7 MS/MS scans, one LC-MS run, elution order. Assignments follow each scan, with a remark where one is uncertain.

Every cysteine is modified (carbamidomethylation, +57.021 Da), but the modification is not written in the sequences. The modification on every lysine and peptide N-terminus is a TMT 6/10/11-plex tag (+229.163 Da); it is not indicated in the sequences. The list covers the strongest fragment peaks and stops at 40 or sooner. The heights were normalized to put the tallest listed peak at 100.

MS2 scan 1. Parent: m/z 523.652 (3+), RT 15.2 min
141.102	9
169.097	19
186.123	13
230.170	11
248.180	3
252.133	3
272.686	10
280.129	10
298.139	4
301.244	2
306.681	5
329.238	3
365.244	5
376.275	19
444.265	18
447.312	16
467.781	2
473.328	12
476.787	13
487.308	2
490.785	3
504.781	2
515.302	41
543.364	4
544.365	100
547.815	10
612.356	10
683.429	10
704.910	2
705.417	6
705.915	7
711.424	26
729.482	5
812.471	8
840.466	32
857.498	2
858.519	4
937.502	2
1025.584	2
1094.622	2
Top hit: unknown

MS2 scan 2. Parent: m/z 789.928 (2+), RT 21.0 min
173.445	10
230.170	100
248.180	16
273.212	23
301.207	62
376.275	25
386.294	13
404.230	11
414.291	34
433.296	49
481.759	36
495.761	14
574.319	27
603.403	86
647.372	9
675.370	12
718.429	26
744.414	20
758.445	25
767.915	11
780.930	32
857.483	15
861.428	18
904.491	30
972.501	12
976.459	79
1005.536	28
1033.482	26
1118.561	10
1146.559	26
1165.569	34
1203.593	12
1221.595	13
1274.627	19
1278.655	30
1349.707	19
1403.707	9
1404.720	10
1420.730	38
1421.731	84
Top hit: ALCTGEN(+0.98)GIGK
Chance of being right: 99%
Calculated mass: 1577.8489 Da
Bonds covered: 9 of 10
From protein: Peptidyl-prolyl cis-trans isomerase CYP19-3 (CYP19-3, Q38867)
Residues: 38-48
Order not shown by the fragments: G5-E6
Fragment annotation: 376.275 y1+; 433.296 y2+; 603.403 y4+; 718.429 y5+; 904.491 y7+; 1005.536 y8+; 1165.569 y9+; 1278.655 y10+; 301.207 b1+; 414.291 b2+; 574.319 b3+; 675.370 b4+; 861.428 b6+; 976.459 b7+; 1033.482 b8+; 1146.559 b9+; 1203.593 b10+; 273.212 a1+; 386.294 a2+; 647.372 a4+; 780.930 precursor-H2O++; 230.170 whole tag

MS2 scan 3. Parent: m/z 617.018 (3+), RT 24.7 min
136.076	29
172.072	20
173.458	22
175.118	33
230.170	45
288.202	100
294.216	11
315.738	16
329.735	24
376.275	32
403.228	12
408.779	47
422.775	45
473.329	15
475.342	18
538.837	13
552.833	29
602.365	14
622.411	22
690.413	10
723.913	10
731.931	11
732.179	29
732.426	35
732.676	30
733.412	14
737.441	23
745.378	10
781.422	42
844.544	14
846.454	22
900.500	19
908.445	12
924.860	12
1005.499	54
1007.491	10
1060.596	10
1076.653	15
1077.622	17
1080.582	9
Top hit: KAWPYVQN(+0.98)DLR
Chance of being right: 95%
Calculated mass: 1848.0300 Da
Bonds covered: 9 of 10
Order not shown by the fragments: Q7-N8
Fragment annotation: 175.118 y1+; 288.202 y2+; 403.228 y3+; 745.378 y6+; 908.445 y7+; 1005.499 y8+; 294.216 b1++; 329.735 b2++; 844.544 b3+; 422.775 b3++; 552.833 b5++; 602.365 b6++; 723.913 b8++; 781.422 b9++; 136.076 immonium Y; 230.170 whole tag

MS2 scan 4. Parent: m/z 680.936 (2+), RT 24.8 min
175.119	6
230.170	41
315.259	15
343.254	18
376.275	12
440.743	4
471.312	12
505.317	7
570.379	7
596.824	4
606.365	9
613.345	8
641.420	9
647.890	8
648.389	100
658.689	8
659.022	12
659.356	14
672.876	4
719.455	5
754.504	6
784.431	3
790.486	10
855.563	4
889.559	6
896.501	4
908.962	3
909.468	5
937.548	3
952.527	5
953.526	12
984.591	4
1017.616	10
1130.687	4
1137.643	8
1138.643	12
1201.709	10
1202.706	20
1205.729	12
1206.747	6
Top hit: IQVALTEK via the M+1 peak
Chance of being right: 99%
Calculated mass: 1358.8539 Da
Bonds covered: 7 of 7
Order not shown by the fragments: none
Fragment annotation: 376.275 y1+; 505.317 y2+; 606.365 y3+; 719.455 y4+; 790.486 y5+; 889.559 y6+; 1017.616 y7+; 343.254 b1+; 471.312 b2+; 570.379 b3+; 641.420 b4+; 754.504 b5+; 984.591 b7+; 315.259 a1+; 230.170 whole tag

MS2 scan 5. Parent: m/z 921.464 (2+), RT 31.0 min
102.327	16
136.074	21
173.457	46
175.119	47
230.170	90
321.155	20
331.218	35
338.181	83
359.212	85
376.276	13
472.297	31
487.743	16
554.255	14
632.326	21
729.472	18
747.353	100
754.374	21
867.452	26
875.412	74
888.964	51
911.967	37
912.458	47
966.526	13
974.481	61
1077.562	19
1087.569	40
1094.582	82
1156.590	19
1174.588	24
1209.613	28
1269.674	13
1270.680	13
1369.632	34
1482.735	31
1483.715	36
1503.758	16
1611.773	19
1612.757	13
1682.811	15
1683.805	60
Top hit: ELCDQVLSLSEYR via the M+1 peak
Chance of being right: 90%
Calculated mass: 1839.9240 Da
Bonds covered: 11 of 12
From protein: Probable nucleolar protein 5-2 (NOP5-2, Q9MAB3)
Residues: 255-267
Order not shown by the fragments: S10-E11
Fragment annotation: 175.119 y1+; 338.181 y2+; 554.255 y4+; 754.374 y6+; 867.452 y7+; 966.526 y8+; 1094.582 y9+; 1209.613 y10+; 1369.632 y11+; 1482.735 y12+; 359.212 b1+; 472.297 b2+; 632.326 b3+; 747.353 b4+; 875.412 b5+; 974.481 b6+; 1087.569 b7+; 1174.588 b8+; 1503.758 b11+; 321.155 y2-NH3+; 1077.562 y9-NH3+; 1156.590 b8-H2O+; 1269.674 b9-H2O+; 331.218 a1+; 911.967 precursor-H2O++; 912.458 precursor-NH3++; 136.074 immonium Y; 230.170 whole tag; 1270.680 b9-H2O+ iso1

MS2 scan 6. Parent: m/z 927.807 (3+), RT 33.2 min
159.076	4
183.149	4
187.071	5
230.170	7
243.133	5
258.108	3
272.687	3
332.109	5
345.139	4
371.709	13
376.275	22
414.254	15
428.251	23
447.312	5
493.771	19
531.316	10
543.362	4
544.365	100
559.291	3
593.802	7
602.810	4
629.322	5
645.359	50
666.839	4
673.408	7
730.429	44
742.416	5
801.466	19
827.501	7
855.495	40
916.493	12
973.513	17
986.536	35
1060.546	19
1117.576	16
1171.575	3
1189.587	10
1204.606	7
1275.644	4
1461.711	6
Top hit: MGINPIMM(+15.99)SAGELESGN(+0.98)AGEPAK via the M+2 peak
Chance of being right: 90%
Calculated mass: 2778.3644 Da
Bonds covered: 15 of 22
Order not shown by the fragments: M1-I3, M8-L13
Fragment annotation: 376.275 y1+; 447.312 y2+; 544.365 y3+; 272.687 y3++; 673.408 y4+; 730.429 y5+; 801.466 y6+; 916.493 y7+; 973.513 y8+; 1060.546 y9+; 1189.587 y10+; 531.316 b3+; 645.359 b4+; 742.416 b5+; 855.495 b6+; 986.536 b7+; 1171.575 y10-H2O+; 827.501 a6+; 159.076 internal SA; 187.071 internal GE; 243.133 internal EL; 258.108 internal AGE; 345.139 internal SAGE; 230.170 whole tag

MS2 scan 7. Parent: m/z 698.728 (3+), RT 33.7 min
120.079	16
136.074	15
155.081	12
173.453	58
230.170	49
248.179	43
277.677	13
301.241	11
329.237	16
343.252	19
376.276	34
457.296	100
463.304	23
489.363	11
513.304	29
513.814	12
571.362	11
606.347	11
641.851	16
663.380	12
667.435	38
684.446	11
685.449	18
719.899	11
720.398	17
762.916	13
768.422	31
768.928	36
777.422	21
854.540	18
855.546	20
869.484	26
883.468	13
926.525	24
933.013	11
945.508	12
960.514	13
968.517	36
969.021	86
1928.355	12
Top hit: VLEIIGISPEEAESK plus a sodium ion in place of a proton (+21.982 Da), site not determined
Chance of being right: 80%
Competing matches: VLELRGCDLSTSSAK 5%
The fragments do not clearly separate these candidates.
Fragment annotation (first sequence): 376.276 y1+; 463.304 y2+; 663.380 y4+; 883.468 y14++; 329.237 b1+; 571.362 b3+; 684.446 b4+; 301.241 a1+; 230.170 whole tag

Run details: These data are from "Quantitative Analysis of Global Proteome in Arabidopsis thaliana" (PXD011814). Sample organism: Arabidopsis thaliana. Recorded for this sample: material: seedling. Peptides were generated by digestion with trypsin. Instrument: Q Exactive (fragmentation by HCD).